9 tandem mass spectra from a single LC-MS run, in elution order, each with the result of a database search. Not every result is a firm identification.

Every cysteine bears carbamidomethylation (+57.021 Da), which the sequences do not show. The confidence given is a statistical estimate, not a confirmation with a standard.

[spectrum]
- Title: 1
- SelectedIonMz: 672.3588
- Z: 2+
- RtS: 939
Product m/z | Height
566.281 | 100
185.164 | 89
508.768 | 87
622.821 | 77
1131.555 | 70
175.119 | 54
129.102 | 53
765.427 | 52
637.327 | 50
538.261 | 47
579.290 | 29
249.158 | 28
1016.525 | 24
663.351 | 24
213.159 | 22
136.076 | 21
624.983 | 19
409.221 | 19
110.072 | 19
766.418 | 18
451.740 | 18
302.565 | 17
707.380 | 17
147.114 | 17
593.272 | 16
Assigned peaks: imm H = 110.072 | imm Y = 136.076 | y1 = 175.119 | a2 = 185.164 | b2 = 213.159 | y3 = 409.221 | y7^2 = 451.740 | y9^2 = 508.768 | y4 = 538.261 | y10^2 = 566.281 | b6 = 579.290 | y11^2 = 622.821 | y5 = 637.327 | precursor-H2O^2 = 663.351 | b7 = 707.380 | y6 = 765.427 | y9 = 1016.525 | y10 = 1131.555
Sequence: VLDGGHKVEAYR, probability 99%
Monoisotopic mass: 1342.6993 Da | Observed mass: 1342.703 Da | Residues whose order the peaks leave open: A10-Y11

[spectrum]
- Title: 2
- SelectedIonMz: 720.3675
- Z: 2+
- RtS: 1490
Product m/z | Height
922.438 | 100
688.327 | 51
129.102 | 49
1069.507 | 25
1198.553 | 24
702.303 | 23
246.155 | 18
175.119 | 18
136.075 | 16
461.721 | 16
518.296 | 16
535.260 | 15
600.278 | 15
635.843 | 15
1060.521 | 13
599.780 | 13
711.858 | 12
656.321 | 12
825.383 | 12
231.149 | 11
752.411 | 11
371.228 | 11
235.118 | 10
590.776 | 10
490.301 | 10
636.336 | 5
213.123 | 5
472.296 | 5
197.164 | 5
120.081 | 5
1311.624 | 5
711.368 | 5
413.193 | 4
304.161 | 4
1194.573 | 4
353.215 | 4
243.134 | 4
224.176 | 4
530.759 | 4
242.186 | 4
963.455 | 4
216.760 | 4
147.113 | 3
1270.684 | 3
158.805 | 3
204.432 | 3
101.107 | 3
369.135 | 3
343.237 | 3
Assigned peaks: a1 = 101.107 | imm F = 120.081 | y1 = 175.119 | b2-H2O = 224.176 | int(PH) = 235.118 | b2 = 242.186 | int(IE) = 243.134 | y2 = 246.155 | a3 = 343.237 | b3-H2O = 353.215 | b3 = 371.228 | y7^2 = 413.193 | y8^2 = 461.721 | a4 = 490.301 | b4 = 518.296 | y9^2 = 535.260 | y10-H2O^2 = 590.776 | y10^2 = 599.780 | y10^2 iso1 = 600.278 | y11^2 = 656.321 | y6 = 688.327 | precursor-H2O^2 = 711.368 | precursor-NH3^2 = 711.858 | b6 = 752.411 | y7 = 825.383 | y8 = 922.438 | y9 = 1069.507 | b10 = 1194.573 | y10 = 1198.553 | y11 = 1311.624
Sequence: KIEFPHPSEEAR, probability 99%
Monoisotopic mass: 1438.7205 Da | Observed mass: 1438.720 Da | Residues whose order the peaks leave open: P7-E10

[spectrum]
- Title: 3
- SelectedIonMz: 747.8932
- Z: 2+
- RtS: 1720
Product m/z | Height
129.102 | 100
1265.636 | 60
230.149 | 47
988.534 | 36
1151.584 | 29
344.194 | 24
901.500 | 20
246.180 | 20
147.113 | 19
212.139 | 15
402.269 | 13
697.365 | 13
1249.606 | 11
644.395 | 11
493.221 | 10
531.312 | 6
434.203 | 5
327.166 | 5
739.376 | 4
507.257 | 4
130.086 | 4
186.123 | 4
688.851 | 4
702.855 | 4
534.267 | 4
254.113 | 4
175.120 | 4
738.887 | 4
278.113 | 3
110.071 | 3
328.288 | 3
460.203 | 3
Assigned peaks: y1-H2O = 129.102 | y1-NH3 = 130.086 | y1 = 147.113 | b2-H2O = 212.139 | b2 = 230.149 | y2 = 246.180 | int(NY) = 278.113 | b3-NH3 = 327.166 | b3 = 344.194 | y4 = 402.269 | b4 = 507.257 | y5 = 531.312 | y6 = 644.395 | y13-NH3^2 = 688.851 | y13^2 = 697.365 | precursor-H2O^2 = 738.887 | precursor-NH3^2 = 739.376 | y9 = 901.500 | y10 = 988.534 | y11 = 1151.584 | b12 = 1249.606 | y12 = 1265.636
Sequence: TKNYSGAELEGVVK, probability 99%
Monoisotopic mass: 1493.7726 Da | Observed mass: 1493.772 Da | Residues whose order the peaks leave open: G6-E8, G11-V12

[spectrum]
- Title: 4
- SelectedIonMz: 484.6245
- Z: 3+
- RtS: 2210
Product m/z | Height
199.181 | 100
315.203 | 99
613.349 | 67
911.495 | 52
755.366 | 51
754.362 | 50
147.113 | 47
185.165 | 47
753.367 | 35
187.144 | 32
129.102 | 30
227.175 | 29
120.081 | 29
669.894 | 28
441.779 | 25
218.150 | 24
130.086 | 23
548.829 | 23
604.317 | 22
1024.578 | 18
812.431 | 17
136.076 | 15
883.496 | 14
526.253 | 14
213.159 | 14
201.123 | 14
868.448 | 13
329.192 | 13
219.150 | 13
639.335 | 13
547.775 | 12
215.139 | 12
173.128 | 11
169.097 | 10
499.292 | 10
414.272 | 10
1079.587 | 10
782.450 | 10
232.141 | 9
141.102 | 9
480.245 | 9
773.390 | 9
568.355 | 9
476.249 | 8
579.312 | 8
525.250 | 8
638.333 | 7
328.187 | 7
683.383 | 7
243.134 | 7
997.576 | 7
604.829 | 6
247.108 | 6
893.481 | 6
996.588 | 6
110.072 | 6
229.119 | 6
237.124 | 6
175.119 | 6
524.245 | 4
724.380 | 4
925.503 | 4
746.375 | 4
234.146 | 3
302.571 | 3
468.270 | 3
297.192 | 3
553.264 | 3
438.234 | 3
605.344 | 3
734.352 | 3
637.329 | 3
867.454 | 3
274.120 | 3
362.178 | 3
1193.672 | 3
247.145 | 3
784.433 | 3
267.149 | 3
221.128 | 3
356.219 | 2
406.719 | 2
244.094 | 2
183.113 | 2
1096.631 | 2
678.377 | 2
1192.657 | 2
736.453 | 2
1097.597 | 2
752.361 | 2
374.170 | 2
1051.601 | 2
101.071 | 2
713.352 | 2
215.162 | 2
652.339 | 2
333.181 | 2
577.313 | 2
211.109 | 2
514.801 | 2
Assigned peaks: y1-H2O = 129.102 | y1-NH3 = 130.086 | y1 = 147.113 | a2 = 199.181 | y2-NH3 = 201.123 | y2 = 218.150 | b2 = 227.175 | y3-H2O = 297.192 | y3 = 315.203 | b3 = 356.219 | y4 = 414.272 | y8^2 = 441.779 | y9^2 = 499.292 | y10^2 = 548.829 | y11-NH3^2 = 604.829 | y11^2 = 613.349 | y12^2 = 669.894 | y9 = 997.576
Sequence: LLEVDNRVVVPAK, probability 99%
Monoisotopic mass: 1450.8508 Da | Observed mass: 1450.852 Da | Residues whose order the peaks leave open: N6-V9

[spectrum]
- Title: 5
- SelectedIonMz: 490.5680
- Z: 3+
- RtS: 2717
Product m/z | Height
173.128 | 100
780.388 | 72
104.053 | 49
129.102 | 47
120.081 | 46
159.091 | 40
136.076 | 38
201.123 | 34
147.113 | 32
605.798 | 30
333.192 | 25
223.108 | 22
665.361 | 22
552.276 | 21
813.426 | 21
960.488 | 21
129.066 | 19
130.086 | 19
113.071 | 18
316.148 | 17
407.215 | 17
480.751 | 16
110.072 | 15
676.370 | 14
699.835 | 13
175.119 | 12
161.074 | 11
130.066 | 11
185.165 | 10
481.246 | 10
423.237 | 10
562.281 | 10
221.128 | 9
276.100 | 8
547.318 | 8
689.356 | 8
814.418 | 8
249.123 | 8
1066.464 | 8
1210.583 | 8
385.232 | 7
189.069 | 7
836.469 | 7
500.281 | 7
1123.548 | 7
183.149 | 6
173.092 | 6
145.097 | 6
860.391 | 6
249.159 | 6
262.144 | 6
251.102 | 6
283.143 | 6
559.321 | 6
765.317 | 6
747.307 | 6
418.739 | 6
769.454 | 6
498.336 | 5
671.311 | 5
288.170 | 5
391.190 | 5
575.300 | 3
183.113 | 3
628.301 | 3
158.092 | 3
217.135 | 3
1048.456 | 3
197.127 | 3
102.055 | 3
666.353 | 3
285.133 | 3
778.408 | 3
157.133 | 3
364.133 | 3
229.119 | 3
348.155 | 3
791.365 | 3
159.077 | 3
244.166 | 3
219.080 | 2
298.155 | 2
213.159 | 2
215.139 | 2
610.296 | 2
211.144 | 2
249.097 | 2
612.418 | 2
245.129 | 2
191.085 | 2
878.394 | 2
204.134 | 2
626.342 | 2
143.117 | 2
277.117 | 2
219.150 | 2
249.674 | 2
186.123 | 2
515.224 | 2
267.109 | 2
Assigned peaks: imm E = 102.055 | imm M = 104.053 | imm H = 110.072 | imm F = 120.081 | b2 = 129.066 | y1-H2O = 129.102 | y1-NH3 = 130.086 | imm Y = 136.076 | y1 = 147.113 | imm W = 159.091 | int(GMS) = 276.100 | y2 = 333.192 | y6^2 = 407.215 | y7^2 = 480.751 | int(FHET) = 515.224 | y4 = 547.318 | y8^2 = 562.281 | y9^2 = 605.798 | y10^2 = 671.311 | y5 = 676.370 | y11^2 = 699.835 | y6 = 813.426 | y7 = 960.488 | y8 = 1123.548 | y9 = 1210.583
Sequence: AGMSYFHETIWK, probability 99%
Monoisotopic mass: 1468.6809 Da | Observed mass: 1468.682 Da | Residues whose order the peaks leave open: T9-I10

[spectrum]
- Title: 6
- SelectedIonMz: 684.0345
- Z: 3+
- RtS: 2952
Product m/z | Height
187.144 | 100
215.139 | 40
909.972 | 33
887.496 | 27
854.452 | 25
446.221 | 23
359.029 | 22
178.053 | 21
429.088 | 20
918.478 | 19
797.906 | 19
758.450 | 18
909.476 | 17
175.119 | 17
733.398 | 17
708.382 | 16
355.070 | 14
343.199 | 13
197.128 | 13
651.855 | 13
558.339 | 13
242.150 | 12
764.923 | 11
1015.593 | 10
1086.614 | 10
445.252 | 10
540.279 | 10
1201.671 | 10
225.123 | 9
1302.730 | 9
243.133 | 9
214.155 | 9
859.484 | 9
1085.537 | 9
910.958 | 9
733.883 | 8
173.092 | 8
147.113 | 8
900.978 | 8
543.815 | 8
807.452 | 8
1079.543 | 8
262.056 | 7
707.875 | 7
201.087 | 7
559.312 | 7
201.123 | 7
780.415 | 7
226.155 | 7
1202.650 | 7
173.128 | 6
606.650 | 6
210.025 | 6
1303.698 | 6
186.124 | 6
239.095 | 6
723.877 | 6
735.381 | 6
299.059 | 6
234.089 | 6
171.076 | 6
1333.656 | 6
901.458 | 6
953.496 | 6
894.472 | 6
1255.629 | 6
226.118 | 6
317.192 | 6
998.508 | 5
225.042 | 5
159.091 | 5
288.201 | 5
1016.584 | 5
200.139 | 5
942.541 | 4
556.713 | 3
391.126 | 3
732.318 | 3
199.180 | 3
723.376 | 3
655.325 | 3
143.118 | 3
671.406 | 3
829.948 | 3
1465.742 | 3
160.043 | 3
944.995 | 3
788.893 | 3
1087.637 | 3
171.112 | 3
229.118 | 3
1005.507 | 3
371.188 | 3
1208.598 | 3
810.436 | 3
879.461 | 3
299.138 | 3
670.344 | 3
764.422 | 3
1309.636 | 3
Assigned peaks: int(SL-CO) = 173.128 | y1 = 175.119 | a2 = 187.144 | b2-H2O = 197.128 | int(AK) = 200.139 | int(SL) = 201.123 | int(IQ-CO) = 214.155 | b2 = 215.139 | int(LE-H2O) = 225.123 | int(IQ) = 242.150 | int(LE) = 243.133 | y3 = 317.192 | b3 = 343.199 | y4 = 445.252 | y10^2 = 543.815 | y5 = 558.339 | y12^2 = 651.855 | y13^2 = 733.398 | y7 = 758.450 | y14-H2O^2 = 788.893 | y14^2 = 797.906 | y15^2 = 854.452 | y8 = 887.496 | b16-NH3^2 = 894.472 | y16-H2O^2 = 909.476 | y16-NH3^2 = 909.972 | y16^2 = 918.478 | y9 = 1015.593 | y10 = 1086.614 | y11 = 1201.671 | y13 = 1465.742
Sequence: TIQLEYTDAKESLLQAAR, probability 99%
Monoisotopic mass: 2049.0742 Da | Observed mass: 2049.082 Da | Residues whose order the peaks leave open: T1-I2, S12-L13

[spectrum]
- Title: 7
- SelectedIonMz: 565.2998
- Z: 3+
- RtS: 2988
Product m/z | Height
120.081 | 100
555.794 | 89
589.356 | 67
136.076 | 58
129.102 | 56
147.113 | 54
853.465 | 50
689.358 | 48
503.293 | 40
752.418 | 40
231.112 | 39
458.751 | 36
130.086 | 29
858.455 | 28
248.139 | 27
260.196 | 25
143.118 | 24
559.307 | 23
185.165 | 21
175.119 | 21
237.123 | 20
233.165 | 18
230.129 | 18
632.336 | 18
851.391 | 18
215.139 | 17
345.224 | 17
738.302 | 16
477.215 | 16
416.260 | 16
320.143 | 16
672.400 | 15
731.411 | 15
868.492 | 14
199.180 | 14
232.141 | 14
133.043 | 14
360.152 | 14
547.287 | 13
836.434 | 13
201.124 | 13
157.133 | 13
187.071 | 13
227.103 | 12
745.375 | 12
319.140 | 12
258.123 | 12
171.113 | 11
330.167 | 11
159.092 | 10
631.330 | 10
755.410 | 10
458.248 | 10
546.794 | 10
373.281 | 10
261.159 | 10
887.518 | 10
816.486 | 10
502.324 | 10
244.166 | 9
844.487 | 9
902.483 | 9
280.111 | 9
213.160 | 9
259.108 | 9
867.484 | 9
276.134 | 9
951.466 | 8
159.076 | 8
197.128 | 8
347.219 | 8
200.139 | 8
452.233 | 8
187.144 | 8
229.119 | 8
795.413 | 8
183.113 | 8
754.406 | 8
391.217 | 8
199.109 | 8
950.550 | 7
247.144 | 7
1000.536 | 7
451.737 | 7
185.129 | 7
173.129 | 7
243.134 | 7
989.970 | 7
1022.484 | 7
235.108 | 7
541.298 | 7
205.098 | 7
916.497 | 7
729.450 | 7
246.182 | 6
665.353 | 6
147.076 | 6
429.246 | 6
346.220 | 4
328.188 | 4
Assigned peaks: imm F = 120.081 | y1 = 175.119 | y2 = 232.141 | b6-NH3^2 = 328.188 | int(DTI) = 330.167 | y3 = 345.224 | y4 = 416.260 | y5 = 503.293 | b5-H2O = 541.298 | b5 = 559.307 | y6 = 632.336 | b6 = 672.400 | y7 = 689.358 | y8 = 836.434 | b8 = 858.455 | y9 = 951.466 | y10 = 1022.484
Sequence: KTDTIIADFGESAIGR, probability 45%; else KTDTLIADFGESAIGR, probability 45%
Mass alone cannot separate the I and L versions.
Observed mass: 1692.878 Da

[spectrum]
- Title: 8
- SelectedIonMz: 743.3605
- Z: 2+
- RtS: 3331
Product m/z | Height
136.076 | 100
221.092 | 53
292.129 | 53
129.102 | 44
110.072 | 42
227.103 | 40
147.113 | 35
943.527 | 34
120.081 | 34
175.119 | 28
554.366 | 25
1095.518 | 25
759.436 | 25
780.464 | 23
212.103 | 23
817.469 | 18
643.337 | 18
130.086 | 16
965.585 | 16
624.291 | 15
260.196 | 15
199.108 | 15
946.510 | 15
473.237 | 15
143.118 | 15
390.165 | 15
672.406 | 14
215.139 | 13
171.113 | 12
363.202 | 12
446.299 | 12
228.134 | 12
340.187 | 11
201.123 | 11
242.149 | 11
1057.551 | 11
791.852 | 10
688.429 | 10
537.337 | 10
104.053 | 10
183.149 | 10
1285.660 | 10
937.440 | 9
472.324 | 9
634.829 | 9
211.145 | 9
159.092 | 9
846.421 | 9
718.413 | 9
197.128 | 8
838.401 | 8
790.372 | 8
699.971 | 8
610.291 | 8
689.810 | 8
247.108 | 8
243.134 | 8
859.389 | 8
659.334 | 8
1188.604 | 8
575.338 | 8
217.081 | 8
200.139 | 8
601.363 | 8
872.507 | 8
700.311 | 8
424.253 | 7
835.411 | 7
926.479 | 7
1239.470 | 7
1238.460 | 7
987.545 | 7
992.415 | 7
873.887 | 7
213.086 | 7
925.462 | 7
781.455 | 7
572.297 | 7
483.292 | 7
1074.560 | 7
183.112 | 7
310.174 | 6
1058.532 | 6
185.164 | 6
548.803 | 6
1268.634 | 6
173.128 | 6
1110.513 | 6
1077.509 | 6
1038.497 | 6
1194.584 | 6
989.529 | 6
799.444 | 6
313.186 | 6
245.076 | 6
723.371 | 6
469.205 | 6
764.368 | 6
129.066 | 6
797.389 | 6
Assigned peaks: imm M = 104.053 | imm F = 120.081 | y1-H2O = 129.102 | y1-NH3 = 130.086 | imm Y = 136.076 | y1 = 147.113 | b2 = 221.092 | int(GAV) = 228.134 | b3 = 292.129 | y2 = 310.174 | y3 = 473.237 | y4 = 572.297 | y5 = 659.334 | y6 = 790.372 | y7 = 937.440 | y8 = 1038.497 | y9-H2O = 1077.509 | y9 = 1095.518 | y10 = 1194.584
Sequence: YGAVGTFMSVYYK, probability 99%
Monoisotopic mass: 1484.7010 Da | Observed mass: 1484.706 Da | Residues whose order the peaks leave open: Y1-G2

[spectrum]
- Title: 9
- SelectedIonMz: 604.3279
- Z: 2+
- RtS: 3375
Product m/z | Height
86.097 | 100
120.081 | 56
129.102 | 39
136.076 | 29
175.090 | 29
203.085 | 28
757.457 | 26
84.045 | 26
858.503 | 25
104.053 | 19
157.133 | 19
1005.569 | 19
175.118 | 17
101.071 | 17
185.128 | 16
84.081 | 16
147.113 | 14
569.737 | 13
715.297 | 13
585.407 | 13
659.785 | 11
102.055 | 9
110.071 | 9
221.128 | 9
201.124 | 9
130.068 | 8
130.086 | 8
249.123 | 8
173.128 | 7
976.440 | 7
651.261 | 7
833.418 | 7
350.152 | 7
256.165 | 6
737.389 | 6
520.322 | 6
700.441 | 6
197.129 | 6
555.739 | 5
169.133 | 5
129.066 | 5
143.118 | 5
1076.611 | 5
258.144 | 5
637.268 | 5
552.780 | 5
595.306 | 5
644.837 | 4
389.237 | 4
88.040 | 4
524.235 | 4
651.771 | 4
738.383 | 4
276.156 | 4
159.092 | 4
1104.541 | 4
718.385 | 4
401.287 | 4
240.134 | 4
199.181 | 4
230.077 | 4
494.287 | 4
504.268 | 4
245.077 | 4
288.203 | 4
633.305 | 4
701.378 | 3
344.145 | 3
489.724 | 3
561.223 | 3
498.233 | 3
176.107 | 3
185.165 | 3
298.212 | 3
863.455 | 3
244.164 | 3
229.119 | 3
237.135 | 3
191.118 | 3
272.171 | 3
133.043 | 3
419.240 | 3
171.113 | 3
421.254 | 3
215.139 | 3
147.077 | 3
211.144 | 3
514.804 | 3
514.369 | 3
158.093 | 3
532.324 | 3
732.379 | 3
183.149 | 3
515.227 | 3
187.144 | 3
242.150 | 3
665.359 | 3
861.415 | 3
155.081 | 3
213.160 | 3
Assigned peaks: imm L/I = 86.097 | imm D = 88.040 | imm M = 104.053 | imm F = 120.081 | int(AL-CO) = 157.133 | y1-NH3 = 158.093 | a2 = 175.090 | y1 = 175.118 | int(AL) = 185.128 | b2 = 203.085 | int(FT-CO) = 221.128 | int(FT) = 249.123 | y2 = 288.203 | int(ALL) = 298.212 | b3 = 350.152 | y3 = 401.287 | y9-H2O^2 = 494.287 | y4 = 514.369 | y5 = 585.407 | y6 = 700.441 | y7 = 757.457 | y8 = 858.503 | y9 = 1005.569 | y10 = 1076.611
Sequence: MAFTGDALLIR, probability 99%
Monoisotopic mass: 1206.6431 Da | Observed mass: 1206.641 Da | Residues whose order the peaks leave open: none

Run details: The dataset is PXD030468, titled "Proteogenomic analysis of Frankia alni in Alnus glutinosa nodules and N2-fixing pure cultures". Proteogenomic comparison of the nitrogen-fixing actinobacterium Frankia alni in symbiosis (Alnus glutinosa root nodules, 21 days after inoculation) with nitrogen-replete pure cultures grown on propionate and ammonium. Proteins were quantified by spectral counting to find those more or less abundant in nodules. Pellets lysed in LDS buffer with bead-beating, short SDS-PAGE, single-band in-gel reduction, iodoacetamide alkylation and trypsin digestion. NanoLC C18 60 min gradient on a Q Exactive HF, Top20 data-dependent acquisition, spectral counting. The digesting enzyme was trypsin. The experiment used Q Exactive HF as its mass spectrometer.